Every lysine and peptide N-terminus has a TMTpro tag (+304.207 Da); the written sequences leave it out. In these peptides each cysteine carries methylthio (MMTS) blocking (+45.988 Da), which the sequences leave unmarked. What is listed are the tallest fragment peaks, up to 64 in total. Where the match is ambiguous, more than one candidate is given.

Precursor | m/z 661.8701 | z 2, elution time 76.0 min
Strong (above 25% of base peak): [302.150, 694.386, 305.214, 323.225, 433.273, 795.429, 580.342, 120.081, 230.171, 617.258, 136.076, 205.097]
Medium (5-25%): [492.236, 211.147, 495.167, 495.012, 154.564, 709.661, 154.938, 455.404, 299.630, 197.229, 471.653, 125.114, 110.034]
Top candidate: QFNTLIPW - 0.99
Elemental formula: C58[13C]7H96N12[15N]2O15 | Calculated monoisotopic mass: 1321.7355 Da | Share of listed intensity explained: 45% | Bond coverage: 6 of 7 | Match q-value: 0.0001 | Source protein: DNA (cytosine-5)-methyltransferase 1 (DNMT1, P26358) | Residues: 1491-1498 | Taxon: Homo sapiens | Observed mass: 1321.726 Da | Cleavage: one end was not made by the enzyme
Ion assignments: y1 205.097 | y2 302.150 | b1 433.273 | b2 580.342 | b3 694.386 | b4 795.429 | immonium F 120.081 | cleaved tag 305.214

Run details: The sample was obtained from Homo sapiens. Experimental condition: strain: LNCaP; material: nuclear lysate. Enzyme: trypsin. Instrument = Orbitrap Exploris 480; fragmentation = HCD.